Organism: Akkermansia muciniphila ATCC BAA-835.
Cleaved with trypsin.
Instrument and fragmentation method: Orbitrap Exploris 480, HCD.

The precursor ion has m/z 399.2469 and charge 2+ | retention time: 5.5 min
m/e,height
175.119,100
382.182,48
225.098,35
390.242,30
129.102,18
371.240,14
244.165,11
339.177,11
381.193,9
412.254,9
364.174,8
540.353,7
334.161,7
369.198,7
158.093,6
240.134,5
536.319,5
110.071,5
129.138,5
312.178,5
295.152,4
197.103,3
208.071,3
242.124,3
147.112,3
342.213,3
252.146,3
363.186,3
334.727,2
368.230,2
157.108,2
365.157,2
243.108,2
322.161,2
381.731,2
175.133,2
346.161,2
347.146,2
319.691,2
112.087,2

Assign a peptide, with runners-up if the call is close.
EKKPAPK
P(correct): 0.99

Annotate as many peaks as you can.
390.242: p-H2O++
129.102: y_1-H2O+
244.165: y_2+
412.254: y_4+
540.353: y_5+
240.134: b_2-H2O+
536.319: b_5-H2O+
147.112: y_1+
334.727: y_6++
368.230: b_3-H2O+

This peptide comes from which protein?
Transcriptional regulator, TraR/DksA family (Amuc_0096, B2ULP7), residues 2 to 8.

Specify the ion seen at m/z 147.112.
Ion y_1+ is the peak at m/z 147.112: the last residue (K), charge 1+.

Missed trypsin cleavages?
The chain stayed uncut after K2, which makes 1.